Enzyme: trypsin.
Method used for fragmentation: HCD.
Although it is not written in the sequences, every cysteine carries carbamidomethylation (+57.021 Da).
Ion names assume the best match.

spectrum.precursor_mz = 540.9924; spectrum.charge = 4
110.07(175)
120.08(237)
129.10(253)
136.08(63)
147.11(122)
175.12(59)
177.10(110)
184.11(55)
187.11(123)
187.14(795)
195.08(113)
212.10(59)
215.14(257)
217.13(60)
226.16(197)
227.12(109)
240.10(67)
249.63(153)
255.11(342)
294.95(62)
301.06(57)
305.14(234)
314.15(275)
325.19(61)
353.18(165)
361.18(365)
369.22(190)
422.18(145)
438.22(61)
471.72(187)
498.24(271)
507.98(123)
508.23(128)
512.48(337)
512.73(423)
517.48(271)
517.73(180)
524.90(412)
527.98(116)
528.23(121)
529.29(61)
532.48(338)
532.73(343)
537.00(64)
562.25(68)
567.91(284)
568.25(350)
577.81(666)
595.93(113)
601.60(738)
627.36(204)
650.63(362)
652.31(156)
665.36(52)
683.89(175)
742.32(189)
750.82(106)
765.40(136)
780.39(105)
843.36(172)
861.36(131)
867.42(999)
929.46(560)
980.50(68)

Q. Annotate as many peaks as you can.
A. 110.07 Imm-H; 120.08 Imm-F; 175.12 y1; 184.11 a2; 195.08 b2-NH3; 212.10 b2; 249.63 y4++; 305.14 y5-H2O++; 314.15 y5++; 361.18 y3; 422.18 y7++; 471.72 y8++; 498.24 y4; 512.48 y17++++; 512.73 y17++++ isotope; 524.90 y13+++; 567.91 y14+++; 568.25 y14+++ isotope; 601.60 y15+++; 650.63 y16+++; 742.32 y6; 843.36 y7

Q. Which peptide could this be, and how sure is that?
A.
#1 NPFTETREEDVTDEHGER: confident